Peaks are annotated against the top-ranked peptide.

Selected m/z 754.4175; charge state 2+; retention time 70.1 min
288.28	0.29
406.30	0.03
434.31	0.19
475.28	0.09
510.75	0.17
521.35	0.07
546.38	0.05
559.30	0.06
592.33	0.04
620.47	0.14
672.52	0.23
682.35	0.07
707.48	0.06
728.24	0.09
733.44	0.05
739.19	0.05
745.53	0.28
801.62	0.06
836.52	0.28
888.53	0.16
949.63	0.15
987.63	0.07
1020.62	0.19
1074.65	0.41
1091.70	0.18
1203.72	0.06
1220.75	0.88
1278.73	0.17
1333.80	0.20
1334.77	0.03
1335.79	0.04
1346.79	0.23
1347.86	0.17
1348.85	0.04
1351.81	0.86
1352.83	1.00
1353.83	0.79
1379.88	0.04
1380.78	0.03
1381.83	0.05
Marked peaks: 288.28 = y2 | 559.30 = y5 | 672.52 = y6 | 801.62 = y7 | 888.53 = y8 | 987.63 = y9 | 1074.65 = y10 | 434.31 = b1 | 521.35 = b2 | 620.47 = b3 | 707.48 = b4 | 836.52 = b5 | 949.63 = b6 | 1020.62 = b7 | 1091.70 = b8 | 1220.75 = b9 | 1333.80 = b10 | 1203.72 = b9-NH3 | 406.30 = a1 | 592.33 = a3 | 745.53 = precursor-H2O++ | 1334.77 = b10 isotope
Putative IDs:
1. (tmtpro)-ESVSELAAEIR (99%)
Mods: a TMTpro tag on the N-terminus
Molecular formula: C58[13C]7H111N15[15N]2O23
Error: -0.6 ppm
Matched intensity: 51%
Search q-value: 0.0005
Species: Streptomyces venezuelae
Order not fixed by the main ion series: none

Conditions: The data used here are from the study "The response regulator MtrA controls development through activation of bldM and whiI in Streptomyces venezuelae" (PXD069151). Sample origin: Streptomyces venezuelae. Recorded for this sample: strain: NRRL B-65442; material: mycelium from agar colonies; time: 5 days; mixed channels: wild type and mtrA deletion, each on MYM agar and R2YE agar; genome: NZ_CP018074.1. Digest: trypsin. The instrument in this experiment was Orbitrap Eclipse; ions were fragmented by CID. Expect fragment mass errors of up to 0.5 m/z.